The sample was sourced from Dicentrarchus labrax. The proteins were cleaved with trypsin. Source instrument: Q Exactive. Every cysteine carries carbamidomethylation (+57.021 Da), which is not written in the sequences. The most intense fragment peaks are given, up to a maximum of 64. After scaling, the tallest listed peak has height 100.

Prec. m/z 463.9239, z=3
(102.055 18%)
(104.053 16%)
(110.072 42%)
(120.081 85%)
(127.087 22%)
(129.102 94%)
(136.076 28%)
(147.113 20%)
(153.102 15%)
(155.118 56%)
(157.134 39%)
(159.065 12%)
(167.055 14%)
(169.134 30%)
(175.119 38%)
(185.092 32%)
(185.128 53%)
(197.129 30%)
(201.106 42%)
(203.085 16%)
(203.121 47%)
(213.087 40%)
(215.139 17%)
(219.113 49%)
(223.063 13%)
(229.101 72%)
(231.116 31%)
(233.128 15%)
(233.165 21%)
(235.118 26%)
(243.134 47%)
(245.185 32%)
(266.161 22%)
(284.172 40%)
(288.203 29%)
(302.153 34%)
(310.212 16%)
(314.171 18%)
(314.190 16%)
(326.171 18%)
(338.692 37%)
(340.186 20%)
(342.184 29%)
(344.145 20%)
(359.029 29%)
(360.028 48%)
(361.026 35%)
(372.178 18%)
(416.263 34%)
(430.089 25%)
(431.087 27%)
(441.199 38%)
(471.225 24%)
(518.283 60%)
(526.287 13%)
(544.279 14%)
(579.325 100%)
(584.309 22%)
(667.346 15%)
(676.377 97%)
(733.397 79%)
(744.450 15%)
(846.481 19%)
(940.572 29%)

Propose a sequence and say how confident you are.
VMALELGPYQIR
Confidence in the match: 99%
Not ruled out: none

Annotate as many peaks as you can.
y1 at 175.12 | y2 at 288.20 | y3 at 416.26 | y4 at 579.33 | y5 at 676.38 | y5^2 at 338.69 | y6 at 733.40 | y7 at 846.48 | b2 at 231.12 | b3 at 302.15 | b5 at 544.28 | a2 at 203.12 | int. ALE at 314.17 | Imm-E at 102.06 | Imm-M at 104.05 | Imm-Y at 136.08

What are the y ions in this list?
y1, y2, y3, y4, y5, y6 and y7.

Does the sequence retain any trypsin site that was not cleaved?
No.